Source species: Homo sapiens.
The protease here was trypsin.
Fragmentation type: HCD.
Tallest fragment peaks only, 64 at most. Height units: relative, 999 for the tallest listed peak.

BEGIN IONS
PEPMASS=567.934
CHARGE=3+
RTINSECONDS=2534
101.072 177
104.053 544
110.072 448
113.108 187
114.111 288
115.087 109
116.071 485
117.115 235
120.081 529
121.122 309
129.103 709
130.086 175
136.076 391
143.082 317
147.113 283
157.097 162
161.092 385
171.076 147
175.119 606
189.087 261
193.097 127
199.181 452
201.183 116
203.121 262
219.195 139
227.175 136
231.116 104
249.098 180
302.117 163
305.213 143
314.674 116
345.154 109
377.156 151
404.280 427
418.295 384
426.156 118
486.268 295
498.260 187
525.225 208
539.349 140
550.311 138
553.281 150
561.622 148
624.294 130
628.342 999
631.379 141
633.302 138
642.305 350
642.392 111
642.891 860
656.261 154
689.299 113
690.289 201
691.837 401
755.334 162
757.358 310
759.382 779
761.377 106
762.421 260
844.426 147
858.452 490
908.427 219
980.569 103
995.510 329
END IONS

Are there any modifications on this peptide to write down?
Yes (carbamidomethylation on C5).

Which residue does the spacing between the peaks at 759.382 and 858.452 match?
That is a gap of 99.070, so it matches valine (V) (residue mass 99.068).

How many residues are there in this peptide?
Residues: 14.

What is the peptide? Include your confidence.
- STMVC[Carbamidomethyl]QHVMPLNER - 0.99

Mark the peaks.
ion	m/z
imm Q	101.072
imm M	104.053
imm H	110.072
a2	161.092
b2-H2O	171.076
y1	175.119
b2	189.087
b3-H2O	302.117
y5++	314.674
int(C[Carbamidomethyl]QH)	426.156
y8++	498.260
int(VC[Carbamidomethyl]QH)	525.225
y9-H2O++	553.281
y5	628.342
y10-H2O++	633.302
y10++	642.305
y11++	691.837
b13-H2O++	755.334
y12++	757.358
y6	759.382
y7	858.452
y8	995.510